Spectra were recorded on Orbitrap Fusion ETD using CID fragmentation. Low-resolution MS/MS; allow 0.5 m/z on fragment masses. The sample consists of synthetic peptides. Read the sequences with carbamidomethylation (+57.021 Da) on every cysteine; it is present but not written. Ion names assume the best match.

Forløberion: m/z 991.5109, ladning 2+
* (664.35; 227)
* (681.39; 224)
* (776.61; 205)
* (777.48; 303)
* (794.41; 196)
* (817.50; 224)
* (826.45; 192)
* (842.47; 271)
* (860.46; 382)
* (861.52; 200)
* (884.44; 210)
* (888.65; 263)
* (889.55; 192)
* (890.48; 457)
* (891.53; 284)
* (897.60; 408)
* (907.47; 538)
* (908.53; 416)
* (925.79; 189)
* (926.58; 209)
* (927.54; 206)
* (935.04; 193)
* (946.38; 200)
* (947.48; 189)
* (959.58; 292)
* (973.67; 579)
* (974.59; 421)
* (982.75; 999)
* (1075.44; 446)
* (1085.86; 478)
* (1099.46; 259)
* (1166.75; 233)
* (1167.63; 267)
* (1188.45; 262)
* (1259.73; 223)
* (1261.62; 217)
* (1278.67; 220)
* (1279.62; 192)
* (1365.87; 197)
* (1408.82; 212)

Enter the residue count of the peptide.
The peptide has 17 residues.

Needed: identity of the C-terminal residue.
L/I (leucine or isoleucine).

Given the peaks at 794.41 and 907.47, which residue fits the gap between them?
It works out to 113.06, which fits leucine or isoleucine (L/I) (residue mass 113.08).

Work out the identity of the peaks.
817.50 = y7; 946.38 = y8; 1075.44 = y9; 1188.45 = y10; 681.39 = b6; 794.41 = b7; 907.47 = b8; 1278.67 = b11; 897.60 = b15^2; 664.35 = b6-NH3; 777.48 = b7-NH3; 890.48 = b8-NH3; 1261.62 = b11-NH3; 982.75 = parent-H2O^2; 891.53 = b8-NH3 13C; 1279.62 = b11 13C

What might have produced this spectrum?
QRDPLALIEELEQEEGL
Confidence: almost certain, 99%
Runners-up: none in contention

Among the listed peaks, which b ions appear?
b6, b7, b8, b11 and b15.

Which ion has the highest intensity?
The ion at m/z 982.75 is parent-H2O^2, corresponding to the whole peptide after loss of water.

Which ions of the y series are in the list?
y7, y8, y9 and y10.